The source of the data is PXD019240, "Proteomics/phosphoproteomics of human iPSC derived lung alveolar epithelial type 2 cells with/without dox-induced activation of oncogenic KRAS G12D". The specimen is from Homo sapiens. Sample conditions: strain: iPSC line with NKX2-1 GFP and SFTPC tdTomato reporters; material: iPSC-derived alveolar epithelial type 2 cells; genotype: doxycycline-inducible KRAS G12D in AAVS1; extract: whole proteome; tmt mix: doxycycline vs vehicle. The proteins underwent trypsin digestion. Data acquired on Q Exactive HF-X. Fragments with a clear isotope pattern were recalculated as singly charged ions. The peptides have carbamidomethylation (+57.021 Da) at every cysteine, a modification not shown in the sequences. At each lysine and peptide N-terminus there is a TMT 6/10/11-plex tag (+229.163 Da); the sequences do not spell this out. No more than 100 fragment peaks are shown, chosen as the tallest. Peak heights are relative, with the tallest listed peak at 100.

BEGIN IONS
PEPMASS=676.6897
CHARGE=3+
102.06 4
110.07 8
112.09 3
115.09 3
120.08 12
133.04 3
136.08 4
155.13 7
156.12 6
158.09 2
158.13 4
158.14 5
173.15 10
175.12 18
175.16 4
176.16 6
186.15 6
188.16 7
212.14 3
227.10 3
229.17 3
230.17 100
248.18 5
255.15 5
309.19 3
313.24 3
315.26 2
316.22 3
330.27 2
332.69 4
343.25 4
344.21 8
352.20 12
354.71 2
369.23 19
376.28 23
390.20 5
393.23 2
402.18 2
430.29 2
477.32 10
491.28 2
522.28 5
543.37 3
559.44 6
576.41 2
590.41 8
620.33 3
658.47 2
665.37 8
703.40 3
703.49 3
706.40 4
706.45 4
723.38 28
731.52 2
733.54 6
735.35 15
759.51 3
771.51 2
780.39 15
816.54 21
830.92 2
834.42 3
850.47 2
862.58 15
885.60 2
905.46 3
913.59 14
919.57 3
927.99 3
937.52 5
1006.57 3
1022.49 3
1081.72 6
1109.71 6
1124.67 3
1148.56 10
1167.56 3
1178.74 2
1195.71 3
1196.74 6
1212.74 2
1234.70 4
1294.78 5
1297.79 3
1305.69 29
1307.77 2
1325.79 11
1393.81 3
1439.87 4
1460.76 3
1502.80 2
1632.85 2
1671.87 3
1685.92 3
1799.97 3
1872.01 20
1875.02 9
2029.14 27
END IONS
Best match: LSLCFRPSDPGAEPPR [near certain, 99%]
Chemical formula: C86[13C]4H143N24[15N]O26S; Calculated mass: 2027.0461 Da; Precursor mass error: +0.6 ppm; Share of listed intensity explained: 36%; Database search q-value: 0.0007; Protein: Fasciculation and elongation protein zeta-2 (FEZ2, Q9UHY8); Position in protein: 58-73; Measured neutral mass: 2027.047 Da; Order not shown by the fragments: P7-D9, P10-E13
Annotated peaks: 102.06: Imm-E, 112.09: Imm-R-NH3, 120.08: Imm-F, 133.04: Imm-C(cam), 158.09: y1-NH3, 175.12: y1, 230.17: cleaved tag, 255.15: y2-NH3, 315.26: a1, 343.25: b1, 352.20: y3-NH3, 369.23: y3, 430.29: b2, 543.37: b3, 703.40: b4, 723.38: y7, 850.47: b5, 1006.57: b6, 1022.49: y10, 1305.69: b9